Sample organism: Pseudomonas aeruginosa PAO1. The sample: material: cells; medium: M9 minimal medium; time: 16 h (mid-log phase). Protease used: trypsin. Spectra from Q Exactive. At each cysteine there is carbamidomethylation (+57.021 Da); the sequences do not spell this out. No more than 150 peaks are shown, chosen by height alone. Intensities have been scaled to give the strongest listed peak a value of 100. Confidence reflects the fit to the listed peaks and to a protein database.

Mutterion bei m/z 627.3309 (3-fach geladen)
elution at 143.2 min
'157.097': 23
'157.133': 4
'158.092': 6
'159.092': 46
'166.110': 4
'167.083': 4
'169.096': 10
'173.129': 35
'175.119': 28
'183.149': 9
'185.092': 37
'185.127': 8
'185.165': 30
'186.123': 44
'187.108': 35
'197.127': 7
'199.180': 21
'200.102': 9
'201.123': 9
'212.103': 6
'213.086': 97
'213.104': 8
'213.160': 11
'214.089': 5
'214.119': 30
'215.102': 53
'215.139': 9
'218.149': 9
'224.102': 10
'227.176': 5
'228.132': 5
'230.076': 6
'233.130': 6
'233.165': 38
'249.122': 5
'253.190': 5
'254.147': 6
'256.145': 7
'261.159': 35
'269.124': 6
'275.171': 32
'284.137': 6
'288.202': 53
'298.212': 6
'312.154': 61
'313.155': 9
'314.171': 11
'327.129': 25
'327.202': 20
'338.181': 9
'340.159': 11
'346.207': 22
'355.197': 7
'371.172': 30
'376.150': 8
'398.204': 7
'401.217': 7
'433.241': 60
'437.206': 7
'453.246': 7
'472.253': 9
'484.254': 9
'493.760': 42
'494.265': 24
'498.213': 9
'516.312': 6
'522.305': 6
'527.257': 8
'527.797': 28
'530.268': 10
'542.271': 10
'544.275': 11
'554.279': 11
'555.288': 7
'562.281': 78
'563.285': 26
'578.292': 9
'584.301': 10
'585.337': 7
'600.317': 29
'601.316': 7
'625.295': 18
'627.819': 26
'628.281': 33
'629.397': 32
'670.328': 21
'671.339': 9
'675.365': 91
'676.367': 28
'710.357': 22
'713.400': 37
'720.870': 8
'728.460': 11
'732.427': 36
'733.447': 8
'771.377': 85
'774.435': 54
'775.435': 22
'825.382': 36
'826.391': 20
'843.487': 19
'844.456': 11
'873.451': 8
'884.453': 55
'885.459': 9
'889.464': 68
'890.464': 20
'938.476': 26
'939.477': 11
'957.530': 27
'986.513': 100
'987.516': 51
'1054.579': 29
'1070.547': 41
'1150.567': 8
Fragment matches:
y2 +AK: 218.15
y3 +G: 275.17
y4 +A: 346.21
y5 +S: 433.24
y6 +E: 562.28
y7 +I: 675.37
y8 +V: 774.44
y9 +D: 889.46
y10 +P: 986.51
y10 2+: 493.76
b2 +FL: 261.16
y2-NH3: 201.12
y6-H2O: 544.28
b6-H2O: 600.32
b7-H2O: 713.40
a2: 233.17
int. AGA: 200.10
int. PDV: 312.15
int. YPD: 376.15
int. PDVIE: 554.28
int. PDV isotope: 313.16
y10 2+ isotope: 494.27
y6 isotope: 563.29
b6-H2O isotope: 601.32
y7 isotope: 676.37
y8 isotope: 775.44
y9 isotope: 890.46
y10 isotope: 987.52
Best candidate: FLAQGTIYPDVIESAGAK
Confidence in the match: firm
Chemical formula: C86H134N20O27
Calculated monoisotopic mass: 1878.9727 Da
Mass error: -1.0 ppm
Share of listed intensity explained: 39%
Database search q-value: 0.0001
From protein: GMP synthase [glutamine-hydrolyzing] (guaA, Q9HXM6)
Protein positions: 331-348
Species: Pseudomonas aeruginosa